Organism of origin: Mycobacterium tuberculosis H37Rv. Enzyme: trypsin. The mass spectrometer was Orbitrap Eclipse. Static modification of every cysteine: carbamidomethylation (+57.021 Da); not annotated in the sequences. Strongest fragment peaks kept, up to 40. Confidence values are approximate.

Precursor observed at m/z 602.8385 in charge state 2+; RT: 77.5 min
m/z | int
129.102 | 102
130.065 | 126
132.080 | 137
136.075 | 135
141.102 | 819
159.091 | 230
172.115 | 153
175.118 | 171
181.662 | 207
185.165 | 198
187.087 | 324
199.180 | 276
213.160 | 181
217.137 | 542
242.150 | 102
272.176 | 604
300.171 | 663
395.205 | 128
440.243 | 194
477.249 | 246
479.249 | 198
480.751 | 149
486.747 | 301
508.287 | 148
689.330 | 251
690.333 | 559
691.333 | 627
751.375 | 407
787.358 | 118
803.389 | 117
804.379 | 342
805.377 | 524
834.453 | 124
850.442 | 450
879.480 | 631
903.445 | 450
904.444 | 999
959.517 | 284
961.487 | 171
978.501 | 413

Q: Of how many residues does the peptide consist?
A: It has 10 residues.

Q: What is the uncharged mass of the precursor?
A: 1203.662 Da, the result of (m/z minus 1.00728) times 2.

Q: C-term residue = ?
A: R (arginine).

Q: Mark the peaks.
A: y1 +R at 175.118 | y3 +GY at 395.205 | y4 +I at 508.287 | y6 +NE at 751.375 | y7 +V at 850.442 | y8 +Q at 978.501 | y8-H2O^2 at 480.751 | a2 at 199.180 | imm Y at 136.075

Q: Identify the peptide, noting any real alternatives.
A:
1. LLQVNEIGYR (99%)

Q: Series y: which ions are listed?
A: y1, y3, y4, y6, y7 and y8.